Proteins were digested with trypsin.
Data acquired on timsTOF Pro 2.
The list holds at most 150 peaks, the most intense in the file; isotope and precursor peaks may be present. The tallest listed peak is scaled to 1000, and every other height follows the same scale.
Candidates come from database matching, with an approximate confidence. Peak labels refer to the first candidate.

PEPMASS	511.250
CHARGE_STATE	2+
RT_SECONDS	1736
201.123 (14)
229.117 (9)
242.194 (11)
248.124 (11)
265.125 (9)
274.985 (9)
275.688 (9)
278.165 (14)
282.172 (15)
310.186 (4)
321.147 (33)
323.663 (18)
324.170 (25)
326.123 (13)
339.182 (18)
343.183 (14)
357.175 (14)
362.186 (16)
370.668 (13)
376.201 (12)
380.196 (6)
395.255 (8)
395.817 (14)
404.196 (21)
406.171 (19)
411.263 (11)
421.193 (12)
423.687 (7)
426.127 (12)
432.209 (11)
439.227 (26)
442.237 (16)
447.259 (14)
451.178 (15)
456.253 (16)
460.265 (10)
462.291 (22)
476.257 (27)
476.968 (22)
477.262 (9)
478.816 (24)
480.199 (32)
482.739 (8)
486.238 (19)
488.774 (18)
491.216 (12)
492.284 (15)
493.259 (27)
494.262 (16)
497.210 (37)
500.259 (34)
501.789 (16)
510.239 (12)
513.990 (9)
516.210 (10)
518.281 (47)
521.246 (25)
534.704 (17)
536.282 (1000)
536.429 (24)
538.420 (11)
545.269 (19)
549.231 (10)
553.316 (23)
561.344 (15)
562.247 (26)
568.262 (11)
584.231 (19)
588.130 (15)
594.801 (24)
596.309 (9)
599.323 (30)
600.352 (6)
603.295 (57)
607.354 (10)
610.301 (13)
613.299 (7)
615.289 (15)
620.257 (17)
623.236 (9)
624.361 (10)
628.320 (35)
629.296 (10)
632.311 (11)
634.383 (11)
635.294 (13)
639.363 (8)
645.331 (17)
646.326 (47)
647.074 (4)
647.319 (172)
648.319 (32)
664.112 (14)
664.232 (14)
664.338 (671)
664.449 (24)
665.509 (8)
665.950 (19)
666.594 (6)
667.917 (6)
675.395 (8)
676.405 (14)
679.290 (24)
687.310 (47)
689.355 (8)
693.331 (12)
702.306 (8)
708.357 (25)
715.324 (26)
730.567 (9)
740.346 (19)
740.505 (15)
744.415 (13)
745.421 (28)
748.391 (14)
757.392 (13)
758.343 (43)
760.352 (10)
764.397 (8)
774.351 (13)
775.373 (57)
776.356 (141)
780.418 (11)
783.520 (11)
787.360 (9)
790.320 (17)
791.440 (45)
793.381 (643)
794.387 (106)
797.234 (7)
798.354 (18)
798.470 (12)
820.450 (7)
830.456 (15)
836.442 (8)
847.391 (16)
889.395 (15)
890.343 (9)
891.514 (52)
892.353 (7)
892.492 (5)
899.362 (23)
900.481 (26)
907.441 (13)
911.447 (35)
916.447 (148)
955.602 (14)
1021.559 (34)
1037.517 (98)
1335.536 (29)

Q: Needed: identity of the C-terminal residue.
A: Arginine (R).

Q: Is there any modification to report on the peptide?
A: None.

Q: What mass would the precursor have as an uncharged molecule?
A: Neutral mass: 1020.485 Da; formula: (m/z − 1.00728) × 2.

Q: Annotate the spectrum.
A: 439.23: y3 +TYR, 536.28: y4 +P, 664.34: y5 +Q, 793.38: y6 +E, 229.12: b2 +DL, 847.39: b7, 646.33: y5-18, 647.32: y5-17, 323.66: y5-18^2, 775.37: y6-18, 776.36: y6-17, 201.12: a2, 648.32: y5-17 iso1, 794.39: y6 iso1

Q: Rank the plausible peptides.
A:
1) DLEQPTYR, 0.99

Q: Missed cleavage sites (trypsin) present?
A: None.